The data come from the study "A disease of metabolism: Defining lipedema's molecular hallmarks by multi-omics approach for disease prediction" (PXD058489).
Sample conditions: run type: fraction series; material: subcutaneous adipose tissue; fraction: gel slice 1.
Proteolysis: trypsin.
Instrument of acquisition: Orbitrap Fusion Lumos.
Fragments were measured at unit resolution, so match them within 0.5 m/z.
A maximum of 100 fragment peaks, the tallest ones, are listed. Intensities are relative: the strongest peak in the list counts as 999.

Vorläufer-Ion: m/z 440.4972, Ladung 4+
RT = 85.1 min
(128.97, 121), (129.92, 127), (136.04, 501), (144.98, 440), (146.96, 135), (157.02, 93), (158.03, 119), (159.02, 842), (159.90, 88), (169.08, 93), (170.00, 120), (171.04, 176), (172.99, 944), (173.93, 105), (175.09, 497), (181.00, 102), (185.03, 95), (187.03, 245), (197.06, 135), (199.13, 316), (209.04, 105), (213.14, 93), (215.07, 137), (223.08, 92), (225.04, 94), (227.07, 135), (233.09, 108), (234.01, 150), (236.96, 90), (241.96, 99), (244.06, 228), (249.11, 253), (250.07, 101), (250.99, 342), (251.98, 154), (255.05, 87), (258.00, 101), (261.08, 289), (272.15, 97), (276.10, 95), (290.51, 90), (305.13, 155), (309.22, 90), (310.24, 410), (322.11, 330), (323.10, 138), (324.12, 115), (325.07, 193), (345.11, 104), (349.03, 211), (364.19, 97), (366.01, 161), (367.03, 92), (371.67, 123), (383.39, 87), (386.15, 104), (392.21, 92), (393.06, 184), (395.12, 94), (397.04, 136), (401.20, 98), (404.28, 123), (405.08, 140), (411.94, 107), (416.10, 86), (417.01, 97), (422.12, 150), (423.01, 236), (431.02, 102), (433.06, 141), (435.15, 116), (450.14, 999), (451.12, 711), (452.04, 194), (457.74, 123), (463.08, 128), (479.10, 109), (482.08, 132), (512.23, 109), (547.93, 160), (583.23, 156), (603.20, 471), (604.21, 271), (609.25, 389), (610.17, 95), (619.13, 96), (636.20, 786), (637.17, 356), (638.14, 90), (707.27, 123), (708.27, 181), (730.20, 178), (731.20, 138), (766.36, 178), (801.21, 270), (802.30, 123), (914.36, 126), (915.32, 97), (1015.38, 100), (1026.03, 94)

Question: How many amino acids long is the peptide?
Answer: A total of 16 residues.

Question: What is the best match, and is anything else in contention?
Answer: LHAEPVPTLAFTHVAR [secure, 99%]

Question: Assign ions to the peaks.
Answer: y1 175.09; y3 345.11; y3++ 172.99; y4 482.08; y5 583.23; y6 730.20; y7 801.21; y8 914.36; y8++ 457.74; y9 1015.38; b2 250.99; b3 322.11; a2 223.08; y7 isotope 802.30

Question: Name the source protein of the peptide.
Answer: Sialoadhesin (SIGLEC1, Q9BZZ2), residues 1488 to 1503.

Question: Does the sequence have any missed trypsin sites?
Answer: No.